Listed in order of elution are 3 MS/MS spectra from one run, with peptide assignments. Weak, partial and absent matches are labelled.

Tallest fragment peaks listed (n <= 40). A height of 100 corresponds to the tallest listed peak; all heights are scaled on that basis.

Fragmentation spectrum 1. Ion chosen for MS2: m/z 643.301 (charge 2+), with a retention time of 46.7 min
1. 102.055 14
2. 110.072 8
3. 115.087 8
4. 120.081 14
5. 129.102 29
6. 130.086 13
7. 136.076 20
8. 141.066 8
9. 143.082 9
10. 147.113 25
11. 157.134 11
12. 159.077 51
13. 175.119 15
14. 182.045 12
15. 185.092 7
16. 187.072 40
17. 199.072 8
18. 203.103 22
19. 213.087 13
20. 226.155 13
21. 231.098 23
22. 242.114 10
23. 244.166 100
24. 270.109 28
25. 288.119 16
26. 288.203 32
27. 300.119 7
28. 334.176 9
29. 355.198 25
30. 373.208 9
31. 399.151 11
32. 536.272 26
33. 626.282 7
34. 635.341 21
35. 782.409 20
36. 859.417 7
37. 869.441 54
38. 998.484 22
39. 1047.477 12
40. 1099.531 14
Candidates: {"N[+0.9840]ATESFVYEPK": "firm"}
Mods: deamidation on N1; Theoretical neutral mass: 1284.5874 Da; Explained intensity: 80%; Bond coverage: 9 of 10
Peak assignments:
102.06: imm. E
120.08: imm. F
129.10: y1-18
130.09: y1-17
136.08: imm. Y
147.11: y1
159.08: a2
187.07: b2
203.10: internal TE-28
213.09: internal TE-18
226.16: y2-18
231.10: internal TE
244.17: y2
270.11: b3-18
288.12: b3
334.18: internal SFV
355.20: y3-18
373.21: y3
399.15: b4-18
536.27: y4
635.34: y5
782.41: y6
869.44: y7
998.48: y8
1099.53: y9

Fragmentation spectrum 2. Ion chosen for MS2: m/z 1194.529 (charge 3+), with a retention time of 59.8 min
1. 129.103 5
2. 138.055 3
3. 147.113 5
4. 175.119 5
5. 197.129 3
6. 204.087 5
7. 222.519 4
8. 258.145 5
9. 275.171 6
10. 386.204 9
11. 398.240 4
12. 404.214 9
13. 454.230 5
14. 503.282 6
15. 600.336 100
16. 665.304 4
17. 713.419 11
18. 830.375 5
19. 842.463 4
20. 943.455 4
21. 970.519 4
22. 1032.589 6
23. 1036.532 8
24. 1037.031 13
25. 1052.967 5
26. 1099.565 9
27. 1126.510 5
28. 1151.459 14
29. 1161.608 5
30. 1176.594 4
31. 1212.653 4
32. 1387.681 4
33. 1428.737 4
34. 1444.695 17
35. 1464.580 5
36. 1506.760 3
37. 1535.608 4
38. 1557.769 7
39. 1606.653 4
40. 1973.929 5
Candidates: {"GFPHPEPDC[+57.0215]NPSEAASEESNSEIEQEIPVEQK at M+1": "good"}
Mods: carbamidomethylation on C9; Theoretical neutral mass: 3579.5584 Da; Explained intensity: 64%; Bond coverage: 14 of 31
Peak assignments:
129.10: y1-18
147.11: y1
197.13: internal PV
258.15: y2-17
275.17: y2
386.20: y3-18
404.21: y3
454.23: internal PVEQ
503.28: y4
600.34: y5
665.30: b6
713.42: y6
842.46: y7
970.52: y8
1099.57: y9
1151.46: b10
1212.65: y10
1464.58: b13
1606.65: b15
Likely also present: MLGEDGQVIGPSQESAGEVGALDK [z=2] - b8 830.38, b9 943.46, y15 1444.70, y16 1557.77

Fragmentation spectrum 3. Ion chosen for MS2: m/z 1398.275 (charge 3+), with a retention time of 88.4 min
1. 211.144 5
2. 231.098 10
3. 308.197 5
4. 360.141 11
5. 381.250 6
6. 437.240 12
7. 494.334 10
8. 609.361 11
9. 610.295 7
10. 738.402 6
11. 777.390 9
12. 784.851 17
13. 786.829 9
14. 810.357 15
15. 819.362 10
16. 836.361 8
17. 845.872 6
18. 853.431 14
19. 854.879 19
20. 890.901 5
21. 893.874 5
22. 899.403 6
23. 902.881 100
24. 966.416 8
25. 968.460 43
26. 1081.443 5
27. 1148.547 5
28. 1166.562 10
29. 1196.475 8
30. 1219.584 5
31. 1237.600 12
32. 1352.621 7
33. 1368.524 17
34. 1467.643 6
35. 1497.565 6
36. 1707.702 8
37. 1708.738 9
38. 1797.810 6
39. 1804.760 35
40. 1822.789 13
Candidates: {"[+42.0106]-LGLGIDEDDPTADDTSAAVTEEMPPLEGDDDTSRMEEVD": "tentative"}
Peak assignments:
308.20: b3-18
360.14: internal TEE
437.24: internal PPLE
893.87: y16-18(2+)
902.88: y16(2+)
966.42: y8
1081.44: y9
1196.48: y10
1368.52: y12
1497.57: y13
1707.70: y15
1804.76: y16

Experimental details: Sample organism: Homo sapiens. Recorded for this sample: material: bladder tissue; method: LC-MS/MS, Q Exactive HF. Ion dissociation was performed by HCD.